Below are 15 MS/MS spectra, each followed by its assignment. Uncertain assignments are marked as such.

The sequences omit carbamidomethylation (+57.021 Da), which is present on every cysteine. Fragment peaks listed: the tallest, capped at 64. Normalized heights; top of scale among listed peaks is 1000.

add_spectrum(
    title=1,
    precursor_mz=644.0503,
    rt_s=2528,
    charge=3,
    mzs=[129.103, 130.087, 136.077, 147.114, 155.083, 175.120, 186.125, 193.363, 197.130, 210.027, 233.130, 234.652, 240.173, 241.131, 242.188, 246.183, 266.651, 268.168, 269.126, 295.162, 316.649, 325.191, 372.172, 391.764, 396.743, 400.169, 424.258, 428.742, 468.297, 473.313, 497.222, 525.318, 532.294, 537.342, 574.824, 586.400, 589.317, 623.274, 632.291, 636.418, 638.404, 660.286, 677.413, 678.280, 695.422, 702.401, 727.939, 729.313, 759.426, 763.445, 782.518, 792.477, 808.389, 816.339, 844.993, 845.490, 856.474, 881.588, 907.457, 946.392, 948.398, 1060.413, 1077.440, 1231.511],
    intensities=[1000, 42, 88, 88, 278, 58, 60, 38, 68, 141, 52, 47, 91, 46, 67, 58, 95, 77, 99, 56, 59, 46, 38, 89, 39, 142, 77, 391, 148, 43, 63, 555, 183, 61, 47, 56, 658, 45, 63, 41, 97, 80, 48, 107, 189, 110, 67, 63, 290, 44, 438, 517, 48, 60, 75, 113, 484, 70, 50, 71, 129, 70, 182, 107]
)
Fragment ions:
147.114	y1
246.183	y2
473.313	y4
586.400	y5
782.518	y7
391.764	y7^2+
881.588	y8
677.413	y13^2+
727.939	y14^2+
844.993	y16^2+
242.188	b2
574.824	b11^2+
129.103	y1-18
130.087	y1-17
136.077	imm. Y
845.490	y16^2+ M+1
Candidate: LKYATATDGKVPVINIVK (fairly high, 90%)
Intensity explained: 27%
Source protein: Large ribosomal subunit protein uL15 (LOC113508582, A0A7E5X521)

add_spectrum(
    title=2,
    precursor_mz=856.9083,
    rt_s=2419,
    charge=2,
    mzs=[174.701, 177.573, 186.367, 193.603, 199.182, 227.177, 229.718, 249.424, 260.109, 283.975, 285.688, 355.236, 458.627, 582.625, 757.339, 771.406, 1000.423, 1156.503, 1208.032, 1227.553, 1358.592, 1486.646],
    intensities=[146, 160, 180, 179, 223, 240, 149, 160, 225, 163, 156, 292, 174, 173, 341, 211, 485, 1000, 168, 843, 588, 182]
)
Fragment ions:
757.339	y6
1000.423	y8
1156.503	y10
1227.553	y11
1358.592	y12
1486.646	y13
227.177	b2
355.236	b3
199.182	a2
260.109	int. QM
Candidate: LLQMAGVQDCYTSAR (fairly high, 90%)
Intensity explained: 69%
Source protein: Small ribosomal subunit protein uS5 (LOC113507345, A0A7E5WYR8)

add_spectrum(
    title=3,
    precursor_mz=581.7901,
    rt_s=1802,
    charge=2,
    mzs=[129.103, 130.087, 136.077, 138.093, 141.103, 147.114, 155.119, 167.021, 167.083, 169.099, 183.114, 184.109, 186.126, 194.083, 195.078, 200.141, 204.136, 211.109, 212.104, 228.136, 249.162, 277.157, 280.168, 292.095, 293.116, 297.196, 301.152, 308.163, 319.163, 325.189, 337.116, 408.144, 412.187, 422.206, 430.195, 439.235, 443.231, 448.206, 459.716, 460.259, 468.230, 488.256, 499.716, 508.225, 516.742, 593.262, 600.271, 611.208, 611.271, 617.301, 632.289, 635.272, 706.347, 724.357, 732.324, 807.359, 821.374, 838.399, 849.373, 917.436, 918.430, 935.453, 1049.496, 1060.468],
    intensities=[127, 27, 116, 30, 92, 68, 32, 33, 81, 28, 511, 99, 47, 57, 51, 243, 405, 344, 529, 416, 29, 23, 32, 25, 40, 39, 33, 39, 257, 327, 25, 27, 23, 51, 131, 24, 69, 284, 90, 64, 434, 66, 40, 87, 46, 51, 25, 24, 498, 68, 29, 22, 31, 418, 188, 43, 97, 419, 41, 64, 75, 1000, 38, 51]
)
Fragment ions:
147.114	y1
204.136	y2
319.163	y3
448.206	y4
611.271	y5
724.357	y6
838.399	y7
935.453	y8
468.230	y8^2+
1049.496	y9
228.136	b2
325.189	b3
439.235	b4
129.103	y1-18
130.087	y1-17
186.126	y2-18
301.152	y3-18
430.195	y4-18
593.262	y5-18
706.347	y6-18
821.374	y7-17
917.436	y8-18
918.430	y8-17
459.716	y8-17^2+
516.742	y9-17^2+
211.109	b2-17
308.163	b3-17
422.206	b4-17
200.141	a2
297.196	a3
184.109	int. NP-28
212.104	int. NP
249.162	int. LY-28
277.157	int. LY
293.116	int. YE
408.144	int. YED
488.256	int. PNLY
617.301	int. PNLYE
732.324	int. PNLYED
136.077	imm. Y
Candidate: LNPNLYEDGK (high, 99%)
Intensity explained: 83%
Source protein: (E3-independent) E2 ubiquitin-conjugating enzyme (LOC113508721, A0A7E5X590)

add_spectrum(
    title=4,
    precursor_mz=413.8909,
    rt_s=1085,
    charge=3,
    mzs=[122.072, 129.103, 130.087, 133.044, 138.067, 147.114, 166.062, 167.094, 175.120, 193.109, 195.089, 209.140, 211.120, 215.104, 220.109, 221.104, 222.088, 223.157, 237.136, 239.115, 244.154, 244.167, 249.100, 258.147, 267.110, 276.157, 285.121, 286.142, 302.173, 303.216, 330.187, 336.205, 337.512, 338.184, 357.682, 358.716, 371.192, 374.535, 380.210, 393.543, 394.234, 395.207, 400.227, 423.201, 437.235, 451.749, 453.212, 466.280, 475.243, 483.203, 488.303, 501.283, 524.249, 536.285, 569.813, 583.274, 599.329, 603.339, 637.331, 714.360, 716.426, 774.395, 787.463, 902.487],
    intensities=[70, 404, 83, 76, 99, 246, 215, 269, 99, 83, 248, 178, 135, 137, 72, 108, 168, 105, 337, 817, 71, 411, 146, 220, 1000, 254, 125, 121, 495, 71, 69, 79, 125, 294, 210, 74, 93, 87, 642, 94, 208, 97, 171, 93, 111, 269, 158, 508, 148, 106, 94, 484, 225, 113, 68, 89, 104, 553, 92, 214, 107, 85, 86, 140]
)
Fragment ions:
147.114	y1
303.216	y2
466.280	y3
603.339	y4
302.173	y4^2+
716.426	y5
358.716	y5^2+
787.463	y6
394.234	y6^2+
902.487	y7
451.749	y7^2+
501.283	y8^2+
569.813	y9^2+
380.210	y9^3+
239.115	b2
338.184	b3
453.212	b4
524.249	b5
637.331	b6
774.395	b7
129.103	y1-18
130.087	y1-17
221.104	b2-18
211.120	a2
209.140	int. HV-28
215.104	int. VD
237.136	int. HV
286.142	int. VDA
423.201	int. HVDA
Candidate: THVDALHYRK (high, 99%)
Intensity explained: 56%
Source protein: DNA replication licensing factor MCM4 (LOC113503128, A0A7E5WIZ7)

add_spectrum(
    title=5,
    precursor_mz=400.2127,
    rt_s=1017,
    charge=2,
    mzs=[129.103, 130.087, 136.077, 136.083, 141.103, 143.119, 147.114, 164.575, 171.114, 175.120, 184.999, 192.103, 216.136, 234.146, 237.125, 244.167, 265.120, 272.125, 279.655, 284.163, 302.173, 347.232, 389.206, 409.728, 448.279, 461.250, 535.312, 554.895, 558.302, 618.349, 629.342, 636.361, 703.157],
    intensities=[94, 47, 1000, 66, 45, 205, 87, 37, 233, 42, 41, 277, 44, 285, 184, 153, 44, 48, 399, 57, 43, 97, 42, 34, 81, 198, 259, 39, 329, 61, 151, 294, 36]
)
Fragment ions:
147.114	y1
234.146	y2
347.232	y3
448.279	y4
535.312	y5
636.361	y6
265.120	b2
129.103	y1-18
130.087	y1-17
216.136	y2-18
618.349	y6-18
237.125	a2
284.163	int. STL-18
302.173	int. STL
389.206	int. STLS
136.077	imm. Y
Candidate: YTSTLSK (high, 99%)
Intensity explained: 54%
Source protein: AT-rich interactive domain-containing protein 4A isoform X2 (LOC113504862, A0A7E5WQX1)

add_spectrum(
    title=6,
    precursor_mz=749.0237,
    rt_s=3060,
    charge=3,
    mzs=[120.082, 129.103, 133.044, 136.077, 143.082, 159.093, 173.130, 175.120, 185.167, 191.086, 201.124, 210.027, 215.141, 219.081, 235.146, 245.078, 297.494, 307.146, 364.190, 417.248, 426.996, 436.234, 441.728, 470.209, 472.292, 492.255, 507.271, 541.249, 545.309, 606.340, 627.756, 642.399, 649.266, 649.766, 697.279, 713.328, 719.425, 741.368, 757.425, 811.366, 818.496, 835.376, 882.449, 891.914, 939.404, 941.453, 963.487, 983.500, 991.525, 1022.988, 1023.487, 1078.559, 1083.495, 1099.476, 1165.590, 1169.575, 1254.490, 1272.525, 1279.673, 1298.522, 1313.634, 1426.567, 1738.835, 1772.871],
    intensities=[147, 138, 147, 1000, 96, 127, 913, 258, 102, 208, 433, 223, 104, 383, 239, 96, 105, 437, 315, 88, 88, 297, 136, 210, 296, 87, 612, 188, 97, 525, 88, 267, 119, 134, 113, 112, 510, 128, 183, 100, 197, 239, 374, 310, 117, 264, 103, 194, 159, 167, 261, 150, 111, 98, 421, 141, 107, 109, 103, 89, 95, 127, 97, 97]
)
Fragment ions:
307.146	y2
470.209	y3
541.249	y4
741.368	y6
835.376	y14^2+
891.914	y15^2+
941.453	y16^2+
1022.988	y17^2+
201.124	b2
364.190	b3
129.103	y1-18
173.130	a2
133.044	imm. C(cam)
136.077	imm. Y
1023.487	y17^2+ M+1
Candidate: SLYVLNMARDPEDSLAYCK (fairly high, 90%)
Intensity explained: 37%
Source protein: Enhancer of mRNA-decapping protein 4 isoform X1 (LOC113501101, A0A7E5WB31)

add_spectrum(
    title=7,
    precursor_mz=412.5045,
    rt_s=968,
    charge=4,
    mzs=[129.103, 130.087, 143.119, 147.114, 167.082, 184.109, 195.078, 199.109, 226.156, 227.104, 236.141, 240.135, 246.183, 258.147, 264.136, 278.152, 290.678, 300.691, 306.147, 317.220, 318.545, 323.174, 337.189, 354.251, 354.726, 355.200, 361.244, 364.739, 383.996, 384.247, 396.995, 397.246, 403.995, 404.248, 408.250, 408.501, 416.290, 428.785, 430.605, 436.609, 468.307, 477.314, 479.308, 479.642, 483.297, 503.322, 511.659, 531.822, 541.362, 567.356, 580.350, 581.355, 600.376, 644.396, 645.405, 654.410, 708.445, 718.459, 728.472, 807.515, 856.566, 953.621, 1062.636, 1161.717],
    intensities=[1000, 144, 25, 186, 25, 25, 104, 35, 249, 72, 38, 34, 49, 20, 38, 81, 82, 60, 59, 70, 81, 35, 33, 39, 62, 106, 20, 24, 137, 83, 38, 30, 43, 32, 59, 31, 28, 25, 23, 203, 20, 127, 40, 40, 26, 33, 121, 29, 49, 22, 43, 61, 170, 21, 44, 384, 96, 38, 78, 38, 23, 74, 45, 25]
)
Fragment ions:
147.114	y1
246.183	y2
317.220	y3
416.290	y4
503.322	y5
600.376	y6
300.691	y6^2+
728.472	y7
364.739	y7^2+
856.566	y8
428.785	y8^2+
953.621	y9
477.314	y9^2+
318.545	y9^3+
541.362	y10^2+
361.244	y10^3+
654.410	y12^2+
436.609	y12^3+
718.459	y13^2+
479.308	y13^3+
511.659	y14^3+
383.996	y14^4+
129.103	y1-18
130.087	y1-17
468.307	y9-18^2+
645.405	y12-18^2+
195.078	b2-17
323.174	b3-17
184.109	a2
408.250	parent-17^4+
199.109	int. PE-28
226.156	int. PK
227.104	int. PE
240.135	int. EK-18
258.147	int. EK
337.189	int. KPE-18
354.251	int. KPK
355.200	int. KPE
483.297	int. KPEK
580.350	int. PKPEK
708.445	int. PEKPKK
384.247	y14^4+ M+1
408.501	parent-17^4+ M+1
479.642	y13^3+ M+1
Candidate: NPKPEKPKKPSVAVK (high, 99%)
Intensity explained: 84%
Source protein: Large ribosomal subunit protein eL6 (LOC113503104, A0A7E5WJ27)

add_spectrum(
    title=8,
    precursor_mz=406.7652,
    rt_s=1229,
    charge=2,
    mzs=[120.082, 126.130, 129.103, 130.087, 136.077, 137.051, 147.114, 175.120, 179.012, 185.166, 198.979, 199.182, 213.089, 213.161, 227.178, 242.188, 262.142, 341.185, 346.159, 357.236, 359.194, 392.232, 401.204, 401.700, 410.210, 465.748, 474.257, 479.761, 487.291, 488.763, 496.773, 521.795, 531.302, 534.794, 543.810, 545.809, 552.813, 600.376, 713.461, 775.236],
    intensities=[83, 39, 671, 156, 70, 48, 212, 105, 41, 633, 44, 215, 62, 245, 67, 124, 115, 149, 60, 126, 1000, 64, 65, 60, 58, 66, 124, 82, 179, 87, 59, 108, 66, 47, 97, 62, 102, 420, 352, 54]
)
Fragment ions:
147.114	y1
262.142	y2
359.194	y3
487.291	y4
600.376	y5
713.461	y6
357.236	y6^2+
213.161	b2
129.103	y1-18
130.087	y1-17
341.185	y3-18
185.166	a2
199.182	int. LL-28
213.089	int. PD
227.178	int. LL
242.188	int. LK
Candidate: VLLKPDK (low, 50%); VILKPDK (low, 50%)
The I/L forms fit the peaks equally well.

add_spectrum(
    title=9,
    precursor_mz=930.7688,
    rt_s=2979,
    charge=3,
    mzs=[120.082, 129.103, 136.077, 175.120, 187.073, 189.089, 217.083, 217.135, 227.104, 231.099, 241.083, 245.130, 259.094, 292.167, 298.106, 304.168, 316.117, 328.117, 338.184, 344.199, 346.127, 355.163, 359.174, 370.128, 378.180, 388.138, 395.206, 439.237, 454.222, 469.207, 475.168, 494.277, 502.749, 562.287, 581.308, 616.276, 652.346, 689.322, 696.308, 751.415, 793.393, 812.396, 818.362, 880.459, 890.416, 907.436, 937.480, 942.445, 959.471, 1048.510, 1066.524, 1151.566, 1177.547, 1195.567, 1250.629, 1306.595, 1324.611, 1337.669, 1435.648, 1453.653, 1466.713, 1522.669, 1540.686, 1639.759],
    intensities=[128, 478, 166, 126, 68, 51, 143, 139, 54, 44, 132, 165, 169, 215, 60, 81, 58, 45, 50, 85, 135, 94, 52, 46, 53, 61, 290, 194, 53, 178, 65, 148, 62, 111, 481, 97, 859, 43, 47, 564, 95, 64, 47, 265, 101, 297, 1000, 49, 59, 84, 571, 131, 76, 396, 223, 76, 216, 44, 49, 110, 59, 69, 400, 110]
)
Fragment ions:
175.120	y1
338.184	y2
395.206	y3
494.277	y4
581.308	y5
652.346	y6
751.415	y7
880.459	y8
937.480	y9
1066.524	y10
1195.567	y11
1324.611	y12
1453.653	y13
1540.686	y14
1639.759	y15
942.445	y17^2+
292.167	b2
439.237	b3
793.393	b6
907.436	b7
454.222	b7^2+
502.749	b8^2+
1151.566	b9
1250.629	b10
1337.669	b11
1466.713	b12
378.180	y3-17
1048.510	y10-18
1177.547	y11-18
1306.595	y12-18
1435.648	y13-18
1522.669	y14-18
890.416	b7-17
187.073	int. EG
189.089	int. SE-28
217.083	int. SE
217.135	int. FP-28
227.104	int. PE
231.099	int. EE-28
241.083	int. EE-18
245.130	int. FP
259.094	int. EE
298.106	int. EEG-18
316.117	int. EEG
328.117	int. SEE-18
344.199	int. PFV
346.127	int. SEE
355.163	int. PEQ
359.174	int. NPF
370.128	int. EEE-18
388.138	int. EEE
469.207	int. PEQN
475.168	int. SEEE
689.322	int. PFVSEE
120.082	imm. F
136.077	imm. Y
Candidate: YKFPEQNPFVSEEEEGEVASVGYR (high, 98%)
Intensity explained: 91%
Source protein: Eukaryotic translation initiation factor 3 subunit D (LOC113492047, A0A7E5VA16)

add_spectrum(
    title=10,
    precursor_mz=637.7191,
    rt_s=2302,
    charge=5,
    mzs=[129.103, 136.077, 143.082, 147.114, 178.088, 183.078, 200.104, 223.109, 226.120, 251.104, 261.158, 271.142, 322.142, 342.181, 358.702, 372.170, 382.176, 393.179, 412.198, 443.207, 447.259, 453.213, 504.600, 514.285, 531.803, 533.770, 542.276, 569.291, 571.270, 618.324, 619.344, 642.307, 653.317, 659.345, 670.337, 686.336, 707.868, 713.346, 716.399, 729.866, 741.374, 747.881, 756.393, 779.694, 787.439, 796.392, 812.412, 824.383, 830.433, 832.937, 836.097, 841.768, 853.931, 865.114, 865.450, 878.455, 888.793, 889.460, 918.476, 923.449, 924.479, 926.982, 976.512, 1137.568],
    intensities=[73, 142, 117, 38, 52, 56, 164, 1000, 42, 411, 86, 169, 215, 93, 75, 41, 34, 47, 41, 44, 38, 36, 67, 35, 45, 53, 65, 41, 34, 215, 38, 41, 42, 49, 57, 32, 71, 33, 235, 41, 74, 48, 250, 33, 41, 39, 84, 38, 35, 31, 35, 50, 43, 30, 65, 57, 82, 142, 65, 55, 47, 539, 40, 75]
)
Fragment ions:
147.114	y1
261.158	y2
447.259	y4
619.344	y6
716.399	y7
358.702	y7^2+
787.439	y8
659.345	y12^2+
707.868	y13^2+
756.393	y14^2+
504.600	y14^3+
878.455	y16^2+
926.982	y17^2+
618.324	y17^3+
976.512	y18^2+
865.114	y24^3+
888.793	y25^3+
251.104	b2
322.142	b3
393.179	b4
129.103	y1-18
747.881	y14-17^2+
918.476	y17-17^2+
223.109	a2
143.082	int. AA
200.104	int. AQ
271.142	int. AAQ
342.181	int. PPF
372.170	int. AYH
443.207	int. AAYH
136.077	imm. Y
865.450	y24^3+ M+1
Candidate: SYAAQAAQAAYHVPPFPPHQQHAPATSVNK (high, 99%)
Intensity explained: 75%
Source protein: Ataxin-2-like protein (LOC113495904, A0A7E5VQT9)

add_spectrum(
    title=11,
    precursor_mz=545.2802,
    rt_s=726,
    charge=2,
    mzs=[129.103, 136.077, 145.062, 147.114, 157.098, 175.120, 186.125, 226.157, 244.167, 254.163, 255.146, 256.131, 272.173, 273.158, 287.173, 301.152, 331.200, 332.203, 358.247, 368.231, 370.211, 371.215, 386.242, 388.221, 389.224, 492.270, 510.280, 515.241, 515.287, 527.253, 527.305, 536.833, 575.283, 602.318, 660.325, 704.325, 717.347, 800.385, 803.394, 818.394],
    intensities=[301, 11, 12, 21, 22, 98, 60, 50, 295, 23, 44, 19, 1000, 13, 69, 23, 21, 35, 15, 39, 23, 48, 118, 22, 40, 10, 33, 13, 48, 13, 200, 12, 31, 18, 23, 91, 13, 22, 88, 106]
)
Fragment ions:
175.120	y1
272.173	y2
575.283	y5
704.325	y6
803.394	y7
287.173	b3
386.242	b4
515.287	b5
602.318	b6
818.394	b8
254.163	y2-18
255.146	y2-17
368.231	b4-18
800.385	b8-18
358.247	a4
186.125	int. GK
Candidate: TGKVESTDPR (high, 99%)
Intensity explained: 60%
Source protein: Protein 4.1 homolog isoform X1 (LOC113494423, A0A7E5VJS5)

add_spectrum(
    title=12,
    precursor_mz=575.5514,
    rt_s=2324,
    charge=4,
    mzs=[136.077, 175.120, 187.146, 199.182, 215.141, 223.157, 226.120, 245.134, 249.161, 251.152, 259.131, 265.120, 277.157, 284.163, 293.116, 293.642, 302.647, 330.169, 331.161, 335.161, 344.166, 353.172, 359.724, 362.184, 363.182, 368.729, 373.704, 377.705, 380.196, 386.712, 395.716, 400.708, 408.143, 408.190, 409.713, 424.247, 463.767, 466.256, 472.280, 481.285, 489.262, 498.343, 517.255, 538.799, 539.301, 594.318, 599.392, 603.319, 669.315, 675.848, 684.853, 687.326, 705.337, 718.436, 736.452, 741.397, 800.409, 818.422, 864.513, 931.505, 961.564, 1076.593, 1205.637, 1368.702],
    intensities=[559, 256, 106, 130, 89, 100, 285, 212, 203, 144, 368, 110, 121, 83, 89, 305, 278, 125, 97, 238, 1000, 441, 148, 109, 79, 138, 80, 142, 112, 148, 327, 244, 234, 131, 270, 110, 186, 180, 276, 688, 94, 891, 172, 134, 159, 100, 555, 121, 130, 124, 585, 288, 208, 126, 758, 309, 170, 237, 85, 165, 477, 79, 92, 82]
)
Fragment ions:
175.120	y1
498.343	y4
599.392	y5
736.452	y6
368.729	y6^2+
864.513	y7
961.564	y8
481.285	y8^2+
1076.593	y9
538.799	y9^2+
1205.637	y10
603.319	y10^2+
1368.702	y11
684.853	y11^2+
741.397	y12^2+
251.152	b2
380.196	b3
517.255	b4
259.131	b4^2+
302.647	b5^2+
705.337	b6
353.172	b6^2+
818.422	b7
409.713	b7^2+
931.505	b8
466.256	b8^2+
718.436	y6-18
359.724	y6-18^2+
424.247	y7-17^2+
472.280	y8-18^2+
594.318	y10-18^2+
675.848	y11-18^2+
362.184	b3-18
293.642	b5-18^2+
687.326	b6-18
344.166	b6-18^2+
800.409	b7-18
400.708	b7-18^2+
223.157	a2
489.262	a4
187.146	int. TI-28
215.141	int. TI
226.120	int. PQ
249.161	int. IY-28
265.120	int. YE-28
277.157	int. IY
293.116	int. YE
363.182	int. PQH
408.143	int. YED
136.077	imm. Y
539.301	y9^2+ M+1
Candidate: HLEHSTIIYEDPQHTPLLR (high, 99%)
Intensity explained: 87%
Source protein: DDB1- and CUL4-associated factor 7 (LOC113497522, A0A7E5VX35)

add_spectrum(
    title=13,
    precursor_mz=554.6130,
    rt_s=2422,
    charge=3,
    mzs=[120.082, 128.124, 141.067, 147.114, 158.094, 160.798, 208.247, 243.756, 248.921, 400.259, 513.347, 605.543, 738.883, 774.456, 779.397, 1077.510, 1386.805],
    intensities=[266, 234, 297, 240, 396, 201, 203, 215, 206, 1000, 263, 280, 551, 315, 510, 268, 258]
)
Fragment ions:
147.114	y1
400.259	y4
513.347	y5
774.456	y8
738.883	y14^2+
158.094	a2
120.082	imm. F
Candidate: NACRPGMTGGFLPGVK (fairly high, 90%)
Intensity explained: 53%
Source protein: RNA-splicing ligase RtcB homolog (LOC113508025, A0A7E5X325)

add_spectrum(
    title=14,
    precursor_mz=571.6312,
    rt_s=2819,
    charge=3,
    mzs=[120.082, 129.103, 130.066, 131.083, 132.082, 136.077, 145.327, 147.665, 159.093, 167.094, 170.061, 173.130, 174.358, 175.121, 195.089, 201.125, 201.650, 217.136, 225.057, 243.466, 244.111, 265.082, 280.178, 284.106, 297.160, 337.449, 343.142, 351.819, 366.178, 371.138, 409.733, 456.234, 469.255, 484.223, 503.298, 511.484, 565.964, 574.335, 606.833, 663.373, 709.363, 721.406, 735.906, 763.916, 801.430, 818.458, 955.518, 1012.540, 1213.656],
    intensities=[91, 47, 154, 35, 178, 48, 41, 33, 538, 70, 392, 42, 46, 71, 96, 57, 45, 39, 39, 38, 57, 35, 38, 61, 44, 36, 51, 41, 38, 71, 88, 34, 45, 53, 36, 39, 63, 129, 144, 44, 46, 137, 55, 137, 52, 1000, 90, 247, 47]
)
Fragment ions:
175.121	y1
503.298	y5
574.335	y6
721.406	y7
818.458	y8
409.733	y8^2+
955.518	y9
1012.540	y10
606.833	y12^2+
663.373	y13^2+
763.916	y16^2+
244.111	b2
801.430	y8-17
469.255	y9-18^2+
565.964	parent-17^3+
167.094	int. GH-28
173.130	int. SL-28
195.089	int. GH
201.125	int. SL
120.082	imm. F
159.093	imm. W
Candidate: WGGSLSIGHPFAATGVR (high, 99%)
Intensity explained: 64%

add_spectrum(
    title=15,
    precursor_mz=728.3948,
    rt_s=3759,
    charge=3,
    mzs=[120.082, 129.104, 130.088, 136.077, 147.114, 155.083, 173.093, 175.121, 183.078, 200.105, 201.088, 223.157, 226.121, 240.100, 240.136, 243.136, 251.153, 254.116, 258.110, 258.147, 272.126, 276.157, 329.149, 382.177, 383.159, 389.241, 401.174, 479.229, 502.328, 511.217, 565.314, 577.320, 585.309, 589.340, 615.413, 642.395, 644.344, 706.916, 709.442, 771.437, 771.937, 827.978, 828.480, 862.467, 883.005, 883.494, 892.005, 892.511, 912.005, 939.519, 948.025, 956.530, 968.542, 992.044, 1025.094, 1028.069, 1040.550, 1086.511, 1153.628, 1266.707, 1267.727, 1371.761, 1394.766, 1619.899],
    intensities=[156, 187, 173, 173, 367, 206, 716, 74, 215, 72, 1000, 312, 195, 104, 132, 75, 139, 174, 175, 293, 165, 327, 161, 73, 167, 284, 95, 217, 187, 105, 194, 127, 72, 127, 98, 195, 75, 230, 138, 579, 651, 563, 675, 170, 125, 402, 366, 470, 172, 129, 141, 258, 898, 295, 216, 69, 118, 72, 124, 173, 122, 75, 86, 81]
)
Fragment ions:
147.114	y1
276.157	y2
389.241	y3
502.328	y4
615.413	y5
642.395	y11^2+
706.916	y12^2+
771.437	y13^2+
827.978	y14^2+
892.005	y15^2+
956.530	y16^2+
992.044	y17^2+
201.088	b2
272.126	b3
401.174	b4
129.104	y1-18
130.088	y1-17
258.147	y2-18
883.005	y15-18^2+
883.494	y15-17^2+
948.025	y16-17^2+
183.078	b2-18
254.116	b3-18
383.159	b4-18
511.217	b5-18
173.093	a2
240.100	int. EQ-18
243.136	int. LE
258.110	int. EQ
329.149	int. AEQ
771.937	y13^2+ M+1
828.480	y14^2+ M+1
892.511	y15^2+ M+1
Candidate: EAAEQLEEVVRQGEILLEK (fairly high, 90%)
Intensity explained: 67%
Source protein: Mediator of RNA polymerase II transcription subunit 21 (LOC113502762, A0A7E5WHK8)

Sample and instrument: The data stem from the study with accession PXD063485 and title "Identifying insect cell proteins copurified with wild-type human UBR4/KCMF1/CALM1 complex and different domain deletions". The sample was taken from Trichoplusia ni. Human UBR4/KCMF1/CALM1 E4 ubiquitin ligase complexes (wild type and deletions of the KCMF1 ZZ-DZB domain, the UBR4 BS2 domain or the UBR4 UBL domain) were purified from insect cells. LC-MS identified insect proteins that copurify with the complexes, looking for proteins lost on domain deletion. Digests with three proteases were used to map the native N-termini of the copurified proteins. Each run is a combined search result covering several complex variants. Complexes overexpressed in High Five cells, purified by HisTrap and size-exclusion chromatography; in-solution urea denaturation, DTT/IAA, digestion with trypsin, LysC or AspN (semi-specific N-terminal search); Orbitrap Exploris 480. The sample: strain: High Five cells; material: purified recombinant human UBR4/KCMF1/CALM1 complex with copurified insect proteins; extract: HisTrap affinity and size-exclusion purification. Digestion enzyme: trypsin. The instrument was Orbitrap Exploris 480, and the fragmentation method was HCD.